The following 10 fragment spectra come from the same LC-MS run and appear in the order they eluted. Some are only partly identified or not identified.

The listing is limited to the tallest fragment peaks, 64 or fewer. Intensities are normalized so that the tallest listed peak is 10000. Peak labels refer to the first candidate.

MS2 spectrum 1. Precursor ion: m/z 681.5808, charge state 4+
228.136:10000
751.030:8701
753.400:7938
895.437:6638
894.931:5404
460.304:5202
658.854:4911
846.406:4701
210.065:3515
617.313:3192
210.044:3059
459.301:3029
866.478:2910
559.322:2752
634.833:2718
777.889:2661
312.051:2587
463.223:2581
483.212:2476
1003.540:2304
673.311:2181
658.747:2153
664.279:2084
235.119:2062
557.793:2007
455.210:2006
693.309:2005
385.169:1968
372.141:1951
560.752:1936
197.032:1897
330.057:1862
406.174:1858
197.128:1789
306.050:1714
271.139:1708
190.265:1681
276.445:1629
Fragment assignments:
559.322 y5
753.400 y7 +GH
866.478 y8 +I
1003.540 y9 +H
634.833 y11^2 +HQ
777.889 y15^2
846.406 y16^2 +H
894.931 y17^2 +P
751.030 y21^3
228.136 b3 +GVA
557.793 y10-NH3^2
455.210 b5-H2O
197.128 internal PV
235.119 internal HP
895.437 y17^2 iso1
Sequences that fit:
1) GVAMNPVEHPHGGGN[Deamidated]HQHIGHPSTVR (0.80)
Measured neutral mass: 2722.294 Da

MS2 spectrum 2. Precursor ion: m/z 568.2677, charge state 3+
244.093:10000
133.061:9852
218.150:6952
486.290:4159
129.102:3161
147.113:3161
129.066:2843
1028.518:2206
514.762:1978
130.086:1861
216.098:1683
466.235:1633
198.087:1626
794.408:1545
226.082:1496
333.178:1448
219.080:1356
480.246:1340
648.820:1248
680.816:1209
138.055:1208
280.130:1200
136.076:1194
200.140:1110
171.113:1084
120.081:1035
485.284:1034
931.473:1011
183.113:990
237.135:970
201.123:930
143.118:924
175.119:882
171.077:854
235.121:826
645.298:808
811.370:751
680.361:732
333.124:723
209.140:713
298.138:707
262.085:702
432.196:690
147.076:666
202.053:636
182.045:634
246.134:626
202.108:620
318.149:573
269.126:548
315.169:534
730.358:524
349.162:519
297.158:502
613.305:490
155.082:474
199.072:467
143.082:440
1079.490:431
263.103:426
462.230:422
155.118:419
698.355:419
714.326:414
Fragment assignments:
147.113 y1 +K
218.150 y2 +A
333.178 y3 +D
480.246 y4 +F
680.361 y6 +TV
794.408 y7 +N
931.473 y8 +H
466.235 y8^2
1028.518 y9 +P
514.762 y9^2
645.298 y11^2 +M[Oxidation]N
680.816 y12^2 +A
730.358 y13^2 +V
244.093 b2 +N[Deamidated]Q
129.102 y1-H2O
130.086 y1-NH3
200.140 y2-H2O
201.123 y2-NH3
462.230 y4-H2O
613.305 y11-CH4SO^2
648.820 y12-CH4SO^2
698.355 y13-CH4SO^2
226.082 b2-H2O
216.098 a2
315.169 a3
143.118 internal VA-CO
171.113 internal VA
219.080 internal AM[Oxidation]
235.121 internal PH
262.085 internal M[Oxidation]N
263.103 internal FD
318.149 internal VAM[Oxidation]
333.124 internal AM[Oxidation]N
349.162 internal NPH
120.081 F immonium
Sequences that fit:
1) N[Deamidated]QVAM[Oxidation]NPHNTVFDAK (0.80)
2) NQ[Deamidated]VAM[Oxidation]NPHNTVFDAK (0.20)
The peaks do not settle the modification site.
Taxon: Caenorhabditis elegans
Measured neutral mass: 1701.781 Da

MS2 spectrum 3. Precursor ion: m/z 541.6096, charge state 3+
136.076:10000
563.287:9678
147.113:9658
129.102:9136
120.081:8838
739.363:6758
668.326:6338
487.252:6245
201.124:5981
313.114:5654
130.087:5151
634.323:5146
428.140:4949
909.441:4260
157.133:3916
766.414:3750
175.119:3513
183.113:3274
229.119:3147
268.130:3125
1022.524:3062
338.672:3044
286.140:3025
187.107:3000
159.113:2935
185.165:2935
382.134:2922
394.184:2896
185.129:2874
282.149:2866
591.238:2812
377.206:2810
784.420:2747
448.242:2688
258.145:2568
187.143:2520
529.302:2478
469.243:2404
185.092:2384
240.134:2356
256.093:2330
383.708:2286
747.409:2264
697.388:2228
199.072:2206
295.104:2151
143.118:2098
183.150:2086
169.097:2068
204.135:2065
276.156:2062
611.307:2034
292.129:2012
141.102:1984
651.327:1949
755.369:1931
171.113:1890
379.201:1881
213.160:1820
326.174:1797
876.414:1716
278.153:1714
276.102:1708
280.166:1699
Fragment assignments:
147.113 y1 +K
278.153 y2 +M
379.201 y3 +T
563.287 y5 +PS
282.149 y5^2
634.323 y6 +A
747.409 y7 +L
276.102 b2 +M[Oxidation]Q
876.414 b7
129.102 y1-H2O
130.087 y1-NH3
394.184 b6-H2O^2
268.130 internal PST-H2O
286.140 internal PST
Sequences that fit:
1) M[Oxidation]QK[Carboxymethyl]EITALAPSTMK (0.70)
Measured neutral mass: 1621.807 Da

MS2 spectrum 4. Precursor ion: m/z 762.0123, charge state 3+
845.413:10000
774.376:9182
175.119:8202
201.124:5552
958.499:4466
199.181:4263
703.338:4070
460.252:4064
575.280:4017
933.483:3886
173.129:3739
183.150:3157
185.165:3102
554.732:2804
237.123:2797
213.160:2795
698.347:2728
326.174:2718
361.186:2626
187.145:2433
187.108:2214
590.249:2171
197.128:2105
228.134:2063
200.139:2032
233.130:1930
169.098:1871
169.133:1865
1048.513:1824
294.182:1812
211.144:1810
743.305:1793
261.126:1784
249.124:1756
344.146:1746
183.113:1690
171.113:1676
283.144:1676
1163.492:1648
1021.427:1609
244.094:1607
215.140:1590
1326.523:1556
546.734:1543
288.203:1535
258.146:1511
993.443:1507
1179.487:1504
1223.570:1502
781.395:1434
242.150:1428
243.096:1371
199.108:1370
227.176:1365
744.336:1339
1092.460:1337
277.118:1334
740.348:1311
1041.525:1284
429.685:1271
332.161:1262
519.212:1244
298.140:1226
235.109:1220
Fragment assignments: none made
Sequences that fit: unknown
Measured neutral mass: 2283.015 Da

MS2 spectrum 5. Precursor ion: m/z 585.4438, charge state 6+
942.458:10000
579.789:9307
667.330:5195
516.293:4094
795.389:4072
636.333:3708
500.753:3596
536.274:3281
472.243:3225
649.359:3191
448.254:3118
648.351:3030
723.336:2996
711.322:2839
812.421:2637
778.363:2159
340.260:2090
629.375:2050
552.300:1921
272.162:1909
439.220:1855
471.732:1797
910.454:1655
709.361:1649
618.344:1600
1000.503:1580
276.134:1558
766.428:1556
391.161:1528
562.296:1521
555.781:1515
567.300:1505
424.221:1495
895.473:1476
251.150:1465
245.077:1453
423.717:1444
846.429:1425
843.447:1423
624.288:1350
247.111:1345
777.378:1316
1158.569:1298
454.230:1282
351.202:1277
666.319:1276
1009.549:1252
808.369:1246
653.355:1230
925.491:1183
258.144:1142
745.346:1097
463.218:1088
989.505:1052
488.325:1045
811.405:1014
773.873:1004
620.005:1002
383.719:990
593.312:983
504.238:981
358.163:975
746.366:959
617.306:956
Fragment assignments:
351.202 y3 +FGK
448.254 y4 +P
562.296 y5 +N
709.361 y6 +F
846.429 y7 +H
423.717 y7^2
472.243 y8^2 +P
1000.503 y9 +G
500.753 y9^2
536.274 y10^2 +A
1158.569 y11 +S
579.789 y11^2
636.333 y12^2 +I
272.162 b3 +GLT
424.221 y7^2 iso1
Sequences that fit:
1) GLTPGLHGFHVHQYGDSTN[Deamidated]GC[Carbamidomethyl]ISAGPHFNPFGK (0.80)
2) GLTPGLHGFHVHQ[Deamidated]YGDSTNGC[Carbamidomethyl]ISAGPHFNPFGK (0.05)
Taxon: Caenorhabditis elegans
Measured neutral mass: 3506.619 Da

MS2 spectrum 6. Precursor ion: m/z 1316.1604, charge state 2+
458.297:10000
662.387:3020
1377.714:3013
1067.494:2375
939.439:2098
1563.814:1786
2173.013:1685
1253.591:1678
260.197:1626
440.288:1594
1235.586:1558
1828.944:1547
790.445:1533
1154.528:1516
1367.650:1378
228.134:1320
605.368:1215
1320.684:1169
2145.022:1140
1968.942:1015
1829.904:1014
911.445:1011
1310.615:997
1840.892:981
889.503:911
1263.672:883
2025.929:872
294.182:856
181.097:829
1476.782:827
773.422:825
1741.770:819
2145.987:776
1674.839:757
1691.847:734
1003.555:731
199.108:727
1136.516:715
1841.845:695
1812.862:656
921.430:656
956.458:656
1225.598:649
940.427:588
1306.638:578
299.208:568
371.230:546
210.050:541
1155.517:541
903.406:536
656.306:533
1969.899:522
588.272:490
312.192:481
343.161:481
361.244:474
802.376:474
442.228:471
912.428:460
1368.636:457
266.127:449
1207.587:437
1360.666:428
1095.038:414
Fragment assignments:
260.197 y2 +LK
361.244 y3 +T
458.297 y4 +P
605.368 y5 +F
662.387 y6 +G
790.445 y7 +Q
889.503 y8 +V
1003.555 y9 +N
1263.672 y11 +PY
1320.684 y12 +G
1377.714 y13 +G
1476.782 y14 +V
1563.814 y15 +S
1828.944 y17 +HQ
1095.038 y20^2 +MTQ
228.134 b3 +VGA
442.228 b5 +VD
802.376 b8 +MTQ
939.439 b9 +H
1067.494 b10 +Q
1154.528 b11 +S
1253.591 b12 +V
1310.615 b13 +G
1367.650 b14 +G
1968.942 b19
2025.929 b20 +G
2173.013 b21 +F
440.288 y4-H2O
773.422 y7-NH3
1674.839 y16-NH3
656.306 b7-H2O
921.430 b9-H2O
1136.516 b11-H2O
1235.586 b12-H2O
912.428 b18-NH3^2
911.445 a9
1225.598 a12
2145.022 a21
1306.638 precursor-H2O^2
181.097 internal PT-H2O
199.108 internal PT
266.127 internal QH
294.182 internal PTL-H2O
312.192 internal PTL
343.161 internal GAVD
Sequences that fit:
1) VGAVDMTQHQSVGGPYNVQGFPTLK with an M+1 precursor (0.99)
Intensity explained: 83%
Taxon: Caenorhabditis elegans
Measured neutral mass: 2630.306 Da (M+1 peak)
Order taken from the database: V1-A3, V4-D5, M6-Q8, P15-Y16, L24-K25

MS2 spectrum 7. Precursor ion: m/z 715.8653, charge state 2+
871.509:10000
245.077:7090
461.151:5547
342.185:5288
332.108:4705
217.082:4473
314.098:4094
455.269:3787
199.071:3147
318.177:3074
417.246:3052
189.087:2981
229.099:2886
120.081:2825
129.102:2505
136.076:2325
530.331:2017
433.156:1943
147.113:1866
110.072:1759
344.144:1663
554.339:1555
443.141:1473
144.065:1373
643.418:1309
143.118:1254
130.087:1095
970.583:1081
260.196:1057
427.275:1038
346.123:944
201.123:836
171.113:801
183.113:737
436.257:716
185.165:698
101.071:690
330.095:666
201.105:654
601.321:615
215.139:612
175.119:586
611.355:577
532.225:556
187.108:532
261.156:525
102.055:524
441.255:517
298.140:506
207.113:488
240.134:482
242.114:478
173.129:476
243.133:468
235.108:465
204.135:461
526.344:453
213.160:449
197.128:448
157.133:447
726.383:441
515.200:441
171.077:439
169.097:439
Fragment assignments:
147.113 y1 +K
261.156 y2 +N
318.177 y3 +G
417.246 y4 +V
530.331 y5 +L
643.418 y6 +I
871.509 y8 +PM
436.257 y8^2
970.583 y9 +V
217.082 b2 +DT
332.108 b3 +D
461.151 b4 +E
129.102 y1-H2O
130.087 y1-NH3
199.071 b2-H2O
314.098 b3-H2O
443.141 b4-H2O
189.087 a2
433.156 a4
185.165 internal LV-CO
197.128 internal VP
201.105 internal PM-CO
213.160 internal LV
229.099 internal PM
245.077 internal DE
342.185 internal PMI
344.144 internal DEV
346.123 internal TDE
441.255 internal VPMI
455.269 internal PMIL
554.339 internal PMILV
611.355 internal PMILVG
102.055 E immonium
Sequences that fit:
1) DTDEVPMILVGNK (0.75)
2) DTEDVPMILVGNK (0.25)
The fragments do not clearly separate these candidates.
Measured neutral mass: 1429.716 Da

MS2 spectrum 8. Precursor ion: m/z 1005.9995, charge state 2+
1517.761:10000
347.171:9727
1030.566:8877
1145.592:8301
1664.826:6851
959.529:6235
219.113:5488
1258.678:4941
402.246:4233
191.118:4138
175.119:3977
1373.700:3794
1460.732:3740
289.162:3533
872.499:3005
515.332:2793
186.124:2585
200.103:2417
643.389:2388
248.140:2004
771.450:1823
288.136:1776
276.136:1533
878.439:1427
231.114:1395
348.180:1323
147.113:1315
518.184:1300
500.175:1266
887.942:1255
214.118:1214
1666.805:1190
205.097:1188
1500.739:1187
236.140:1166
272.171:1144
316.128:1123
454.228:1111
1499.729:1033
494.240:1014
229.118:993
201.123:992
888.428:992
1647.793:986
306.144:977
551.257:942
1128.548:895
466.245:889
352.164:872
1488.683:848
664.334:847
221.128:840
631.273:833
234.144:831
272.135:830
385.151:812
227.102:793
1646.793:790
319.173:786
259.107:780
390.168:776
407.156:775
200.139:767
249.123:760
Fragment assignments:
175.119 y1 +R
289.162 y2 +N
402.246 y3 +L
515.332 y4 +L
643.389 y5 +Q
771.450 y6 +Q
872.499 y7 +T
959.529 y8 +S
1030.566 y9 +A
1145.592 y10 +D
1258.678 y11 +L
1373.700 y12 +D
1460.732 y13 +S
1517.761 y14 +G
1664.826 y15 +F
219.113 b2 +FA
347.171 b3 +Q
494.240 b4 +F
551.257 b5 +G
272.135 y2-NH3
1500.739 y14-NH3
1647.793 y15-NH3
887.942 y16-H2O^2
888.428 y16-NH3^2
191.118 a2
319.173 a3
466.245 a4
200.103 internal AQ
201.123 internal DL-CO
205.097 internal FG
229.118 internal DL
248.140 internal QF-CO
276.136 internal QF
407.156 internal FGSD
Sequences that fit:
1) FAQFGSDLDASTQQLLNR (0.99)
Error: +1.9 ppm
Intensity explained: 77%
Taxon: Caenorhabditis elegans
Measured neutral mass: 2009.984 Da
Termini: one end was not made by the enzyme
Order taken from the database: F1-A2

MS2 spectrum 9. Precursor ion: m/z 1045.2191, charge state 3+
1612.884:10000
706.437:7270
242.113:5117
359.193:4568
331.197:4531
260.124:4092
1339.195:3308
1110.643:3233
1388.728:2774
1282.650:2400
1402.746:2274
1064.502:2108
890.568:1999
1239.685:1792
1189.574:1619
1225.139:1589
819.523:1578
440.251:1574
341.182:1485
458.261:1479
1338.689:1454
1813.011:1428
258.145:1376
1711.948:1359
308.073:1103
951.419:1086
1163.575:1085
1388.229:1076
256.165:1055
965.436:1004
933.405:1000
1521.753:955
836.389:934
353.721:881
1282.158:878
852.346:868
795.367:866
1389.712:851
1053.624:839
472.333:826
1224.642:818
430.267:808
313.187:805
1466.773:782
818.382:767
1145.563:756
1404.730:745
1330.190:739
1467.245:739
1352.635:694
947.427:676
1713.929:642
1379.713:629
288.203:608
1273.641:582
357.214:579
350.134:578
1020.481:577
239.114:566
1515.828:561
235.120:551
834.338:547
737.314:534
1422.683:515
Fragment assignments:
288.203 y2 +LR
706.437 y6
353.721 y6^2
819.523 y7 +L
890.568 y8 +A
1053.624 y9 +Y
1110.643 y10 +G
1239.685 y11 +E
1402.746 y12 +Y
1515.828 y13 +I
1612.884 y14 +P
1711.948 y15 +V
1813.011 y16 +T
1224.642 y23^2
1282.158 y24^2 +D
1338.689 y25^2 +L
1388.229 y26^2 +V
260.124 b3 +TTG
359.193 b4 +V
458.261 b5 +V
1422.683 b15
1521.753 b16 +V
1273.641 y24-NH3^2
1330.190 y25-NH3^2
1379.713 y26-NH3^2
242.113 b3-H2O
341.182 b4-H2O
440.251 b5-H2O
331.197 a4
430.267 a5
235.120 internal PH
239.114 internal TH
256.165 internal GVV
258.145 internal TGV
350.134 internal YEG
357.214 internal TGVV
1225.139 y23^2 iso1
1282.650 y24^2 iso1
1339.195 y25^2 iso1
1388.728 y26^2 iso1
Sequences that fit:
1) TTGVVLDSGD[Dehydrated]GVTHTVPIYEGYALPHAILR (0.50)
2) TTGVVLDS[Dehydrated]GDGVTHTVPIYEGYALPHAILR (0.15)
3) TTGVVLDSGDGVT[Dehydrated]HTVPIYEGYALPHAILR (0.15)
The peaks do not settle the modification site.
Measured neutral mass: 3132.635 Da

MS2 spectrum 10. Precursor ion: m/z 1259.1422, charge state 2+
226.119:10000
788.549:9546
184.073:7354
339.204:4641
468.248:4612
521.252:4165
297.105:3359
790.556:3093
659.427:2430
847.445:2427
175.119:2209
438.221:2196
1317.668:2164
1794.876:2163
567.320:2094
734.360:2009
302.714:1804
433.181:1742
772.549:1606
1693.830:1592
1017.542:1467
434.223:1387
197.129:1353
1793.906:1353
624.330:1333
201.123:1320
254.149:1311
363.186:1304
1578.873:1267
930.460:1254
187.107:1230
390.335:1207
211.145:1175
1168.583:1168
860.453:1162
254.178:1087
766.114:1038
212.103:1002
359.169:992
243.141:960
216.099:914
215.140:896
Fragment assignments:
363.186 y3 +TDK
434.223 y4 +A
521.252 y5 +S
734.360 y7 +NV
847.445 y8 +L
1017.542 y10 +GI
1693.830 y16
1794.876 y17 +T
254.149 b3 +GVP
624.330 b6 +QIE
Sequences that fit:
1) GVPQIEVTFDIDAN[Deamidated]GILNVSATDK (0.90)
Error: +2.1 ppm
Intensity explained: 20%
Taxon: Caenorhabditis elegans
Measured neutral mass: 2516.270 Da
Order taken from the database: G1-P3, Q4-E6, F9-N14, G15-I16, N18-V19, T22-K24

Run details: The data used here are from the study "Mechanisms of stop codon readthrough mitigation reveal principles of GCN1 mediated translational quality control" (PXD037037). The study covers Caenorhabditis elegans and Homo sapiens. The sample was digested using trypsin. The instrument was Q Exactive HF, and the fragmentation method was HCD.